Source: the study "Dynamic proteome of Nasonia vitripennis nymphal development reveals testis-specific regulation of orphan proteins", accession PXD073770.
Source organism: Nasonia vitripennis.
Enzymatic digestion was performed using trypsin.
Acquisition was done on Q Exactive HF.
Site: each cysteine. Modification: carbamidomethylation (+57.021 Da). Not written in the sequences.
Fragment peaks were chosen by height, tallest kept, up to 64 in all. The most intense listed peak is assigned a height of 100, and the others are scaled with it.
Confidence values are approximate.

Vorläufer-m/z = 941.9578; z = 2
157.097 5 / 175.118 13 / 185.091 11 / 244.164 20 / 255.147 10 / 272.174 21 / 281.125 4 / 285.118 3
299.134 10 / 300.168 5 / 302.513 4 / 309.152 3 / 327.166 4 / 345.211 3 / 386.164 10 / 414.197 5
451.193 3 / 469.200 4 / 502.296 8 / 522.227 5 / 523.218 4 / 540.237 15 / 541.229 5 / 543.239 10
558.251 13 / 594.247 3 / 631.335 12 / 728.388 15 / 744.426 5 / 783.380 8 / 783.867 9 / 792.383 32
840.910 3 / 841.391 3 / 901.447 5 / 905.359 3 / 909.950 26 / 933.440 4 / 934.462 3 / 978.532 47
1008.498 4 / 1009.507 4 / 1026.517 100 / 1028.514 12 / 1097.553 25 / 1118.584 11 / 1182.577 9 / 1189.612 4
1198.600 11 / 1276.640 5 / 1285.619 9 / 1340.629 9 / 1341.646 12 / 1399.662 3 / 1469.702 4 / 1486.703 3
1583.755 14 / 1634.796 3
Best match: SPTQESAGM(+15.99)PHLEVLDR
Certainty: 0.90
Modified residues: oxidation on M9 | Calculated mass: 1881.8891 Da | Error: +6.4 ppm | Explained intensity: 31% | Cleavages seen: 9 of 16 | Stretches of unproven order: S1-P2, T3-Q4, S6-A7, G8-M9, P10-H11, V14-D16
Ions assigned: a2+ at 157.097, y1+ at 175.118, b2+ at 185.091, internal PTQ-H2O at 309.152, internal PTQ at 327.166, b4+ at 414.197, y4+ at 502.296, b5+ at 543.239, y5+ at 631.335, y6+ at 744.426, y15-H2O++ at 840.910, y15-NH3++ at 841.391, b9+ at 905.359, p-CH4SO++ at 909.950, p-NH3++ at 933.440, y8+ at 978.532, y10-CH4SO+ at 1118.584, y10+ at 1182.577, y13+ at 1469.702, y15-CH4SO+ at 1634.796